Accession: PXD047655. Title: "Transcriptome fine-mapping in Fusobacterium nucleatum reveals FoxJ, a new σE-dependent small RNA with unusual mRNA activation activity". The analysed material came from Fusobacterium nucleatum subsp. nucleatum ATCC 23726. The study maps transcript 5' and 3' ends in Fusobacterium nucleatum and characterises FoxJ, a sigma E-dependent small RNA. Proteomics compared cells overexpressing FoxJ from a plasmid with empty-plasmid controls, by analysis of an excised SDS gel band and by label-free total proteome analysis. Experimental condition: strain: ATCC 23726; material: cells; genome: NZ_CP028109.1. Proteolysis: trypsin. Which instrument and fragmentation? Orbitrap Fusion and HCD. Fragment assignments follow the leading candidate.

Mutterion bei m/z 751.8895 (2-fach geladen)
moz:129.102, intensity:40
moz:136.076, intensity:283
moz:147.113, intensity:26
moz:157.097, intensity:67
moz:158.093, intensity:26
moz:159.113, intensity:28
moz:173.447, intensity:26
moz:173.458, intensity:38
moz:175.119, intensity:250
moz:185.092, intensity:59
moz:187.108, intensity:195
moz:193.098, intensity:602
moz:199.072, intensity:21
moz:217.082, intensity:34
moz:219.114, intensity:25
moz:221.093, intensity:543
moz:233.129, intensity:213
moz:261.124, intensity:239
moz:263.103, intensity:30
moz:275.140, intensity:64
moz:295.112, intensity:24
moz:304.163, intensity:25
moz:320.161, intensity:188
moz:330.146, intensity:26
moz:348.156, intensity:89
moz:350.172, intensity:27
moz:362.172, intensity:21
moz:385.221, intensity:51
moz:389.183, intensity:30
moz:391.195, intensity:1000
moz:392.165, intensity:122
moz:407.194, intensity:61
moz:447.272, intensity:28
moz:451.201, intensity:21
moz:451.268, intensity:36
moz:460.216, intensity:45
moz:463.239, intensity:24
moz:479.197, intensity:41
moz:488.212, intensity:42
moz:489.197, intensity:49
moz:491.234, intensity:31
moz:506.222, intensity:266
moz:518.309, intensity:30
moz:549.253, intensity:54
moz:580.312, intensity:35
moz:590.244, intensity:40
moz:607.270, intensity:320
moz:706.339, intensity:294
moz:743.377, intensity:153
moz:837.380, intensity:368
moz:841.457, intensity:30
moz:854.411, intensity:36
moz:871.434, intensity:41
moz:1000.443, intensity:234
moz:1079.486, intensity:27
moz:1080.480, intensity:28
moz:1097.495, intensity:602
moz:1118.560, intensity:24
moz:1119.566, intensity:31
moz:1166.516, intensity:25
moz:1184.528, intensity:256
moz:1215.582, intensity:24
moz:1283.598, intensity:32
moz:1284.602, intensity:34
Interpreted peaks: {"y1-NH3": 158.09, "y1": 175.12, "b6-H2O++": 320.16, "b3": 385.22, "p-NH3++": 743.38, "b8": 841.46, "y10": 1118.56, "y10 isotope": 1119.57, "b11": 1215.58}
Candidate: RIDANSLAMENIR (0.90)
Monoisotopic mass: 1501.7671 Da
Mass error: -1.8 ppm
Explained intensity: 10%
Bond coverage: 4 of 12
Observed mass: 1501.764 Da
Likely also present: GYVSPYMVTDSER (2+), giving b2 221.09, y2 304.16, y3 391.20, b4 407.19, y4 506.22, y5 607.27, y6 706.34, y7 837.38, y8 1000.44, y9 1097.50, y10 1184.53, y11 1283.60